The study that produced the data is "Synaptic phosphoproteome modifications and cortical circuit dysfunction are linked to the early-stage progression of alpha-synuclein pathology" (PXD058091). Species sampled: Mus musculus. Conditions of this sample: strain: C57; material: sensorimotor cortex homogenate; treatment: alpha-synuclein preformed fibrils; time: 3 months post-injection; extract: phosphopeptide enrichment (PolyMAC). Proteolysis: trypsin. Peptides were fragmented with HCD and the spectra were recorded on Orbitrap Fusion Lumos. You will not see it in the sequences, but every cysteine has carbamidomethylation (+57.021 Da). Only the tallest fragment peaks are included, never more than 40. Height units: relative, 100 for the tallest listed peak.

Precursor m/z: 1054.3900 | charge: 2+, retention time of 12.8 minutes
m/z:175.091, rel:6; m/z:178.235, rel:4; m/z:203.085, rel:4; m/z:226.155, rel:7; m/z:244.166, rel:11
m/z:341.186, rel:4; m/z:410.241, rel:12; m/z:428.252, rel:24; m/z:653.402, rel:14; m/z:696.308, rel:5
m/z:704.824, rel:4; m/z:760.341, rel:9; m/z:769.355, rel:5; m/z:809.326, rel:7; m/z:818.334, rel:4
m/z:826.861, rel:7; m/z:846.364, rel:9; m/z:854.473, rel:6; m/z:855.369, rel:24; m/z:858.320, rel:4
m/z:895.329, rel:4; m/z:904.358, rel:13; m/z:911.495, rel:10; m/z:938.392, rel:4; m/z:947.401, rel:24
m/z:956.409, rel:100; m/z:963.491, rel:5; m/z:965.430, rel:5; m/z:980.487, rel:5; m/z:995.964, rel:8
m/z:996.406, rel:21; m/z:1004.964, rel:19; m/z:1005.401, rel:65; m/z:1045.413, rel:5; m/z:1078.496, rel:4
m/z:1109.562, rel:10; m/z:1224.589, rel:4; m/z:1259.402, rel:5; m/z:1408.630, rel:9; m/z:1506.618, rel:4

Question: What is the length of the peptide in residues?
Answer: The peptide has 20 residues.

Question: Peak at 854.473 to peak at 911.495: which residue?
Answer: The gap equals 57.022 and corresponds to glycine (G), which has a residue mass of 57.021.

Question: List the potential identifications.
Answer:
- AMGDEDS[+79.9663]DES[+79.9663]GGGSPKPSPK, 98%

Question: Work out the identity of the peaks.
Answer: y2 244.166; y4 428.252; y6 653.402; y9 854.473; y10 911.495; y11 1078.496; b2 203.085; y2-H2O 226.155; y4-H2O 410.241; y12-H3PO4 1109.562; y13-H3PO4 1224.589; y15-H3PO4 1506.618; y16-H3PO4^2 818.334; y16-H2O^2 858.320; y18-H3PO4^2 904.358; a2 175.091; parent-H3PO4^2 1005.401

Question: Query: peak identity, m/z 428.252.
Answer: For m/z 428.252, the assignment is y4: the last 4 residues (PSPK), charge 1+.

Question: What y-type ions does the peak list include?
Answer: y2, y4, y6, y9, y10 and y11.

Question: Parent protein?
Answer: Disks large-associated protein 4 (Dlgap4, B1AZP2), residues 371 to 390.